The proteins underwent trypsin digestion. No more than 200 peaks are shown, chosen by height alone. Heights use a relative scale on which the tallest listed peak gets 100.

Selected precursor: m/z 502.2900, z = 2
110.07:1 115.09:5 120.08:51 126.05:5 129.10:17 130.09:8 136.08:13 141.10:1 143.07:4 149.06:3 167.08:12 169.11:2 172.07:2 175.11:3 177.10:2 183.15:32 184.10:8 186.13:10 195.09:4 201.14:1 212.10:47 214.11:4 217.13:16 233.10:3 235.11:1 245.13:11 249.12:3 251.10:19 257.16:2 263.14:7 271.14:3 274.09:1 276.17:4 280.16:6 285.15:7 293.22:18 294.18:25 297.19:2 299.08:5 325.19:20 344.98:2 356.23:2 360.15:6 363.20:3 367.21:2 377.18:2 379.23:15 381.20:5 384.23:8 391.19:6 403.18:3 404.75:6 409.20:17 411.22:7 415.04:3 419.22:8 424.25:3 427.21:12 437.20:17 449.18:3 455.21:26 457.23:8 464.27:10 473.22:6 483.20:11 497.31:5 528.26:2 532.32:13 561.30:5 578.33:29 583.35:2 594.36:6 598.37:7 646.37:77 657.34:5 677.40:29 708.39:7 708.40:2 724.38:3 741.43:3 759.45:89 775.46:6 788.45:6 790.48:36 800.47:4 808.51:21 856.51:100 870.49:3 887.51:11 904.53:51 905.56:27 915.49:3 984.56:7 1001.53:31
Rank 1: FPLNIRPF [98%]
Mods: none
Chemical formula: C50H74N12O10
Monoisotopic mass: 1002.5651 Da
Error: +0.4 ppm
Explained intensity: 33%
Cleavages seen: 5 of 7
Termini: one end was not made by the enzyme
Stretches of unproven order: I5-R6, P7-F8
Fragment matches: 263.14 y2; 532.32 y4; 646.37 y5; 759.45 y6; 856.51 y7; 245.13 b2; 217.13 a2; 325.19 internal PLN; 120.08 F immonium